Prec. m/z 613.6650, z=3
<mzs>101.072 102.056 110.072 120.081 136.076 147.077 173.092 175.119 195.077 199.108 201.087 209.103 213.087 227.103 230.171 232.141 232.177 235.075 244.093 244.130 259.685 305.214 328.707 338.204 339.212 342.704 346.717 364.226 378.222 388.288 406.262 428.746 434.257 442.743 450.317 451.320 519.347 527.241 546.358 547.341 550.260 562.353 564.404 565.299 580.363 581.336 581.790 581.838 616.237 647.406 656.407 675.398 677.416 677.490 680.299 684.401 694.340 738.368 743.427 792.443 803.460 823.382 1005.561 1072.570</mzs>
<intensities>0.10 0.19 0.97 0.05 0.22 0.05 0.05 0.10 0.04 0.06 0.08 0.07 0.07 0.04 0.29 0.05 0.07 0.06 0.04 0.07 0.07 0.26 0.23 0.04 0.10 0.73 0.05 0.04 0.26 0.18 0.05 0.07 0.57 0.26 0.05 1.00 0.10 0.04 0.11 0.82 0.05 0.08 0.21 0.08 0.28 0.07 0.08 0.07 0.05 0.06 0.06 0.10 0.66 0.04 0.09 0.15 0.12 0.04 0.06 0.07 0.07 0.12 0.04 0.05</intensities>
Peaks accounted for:
y1 +K(tmtpro): 451.32
y2 +E: 580.36
y3 +P: 677.42
y3++: 339.21
y4 +D: 792.44
b1 +(tmtpro)-E: 434.26
b2 +I: 547.34
b3 +H: 684.40
b3++: 342.70
b4++ +A: 378.22
b5++ +E: 442.74
b7++ +YD: 581.79
y2-H2O: 562.35
a1: 406.26
a2: 519.35
a3: 656.41
internal AE-CO: 173.09
internal PE-CO: 199.11
internal AE: 201.09
internal HA: 209.10
internal DP: 213.09
internal PE: 227.10
imm(E): 102.06
imm(H): 110.07
imm(Y): 136.08
whole tag: 305.21
Top hit: (tmtpro)-EIHAEYDPEK(tmtpro) (0.99)
PTMs: a TMTpro tag on the N-terminus and a TMTpro tag on K10; Neutral mass: 1837.973 Da; Stretches of unproven order: none

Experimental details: Source species: Arabidopsis thaliana. Sample conditions: material: seedlings; medium: MS solid medium. Cleavage enzyme: trypsin. Instrument: Q Exactive HF (fragmentation by HCD).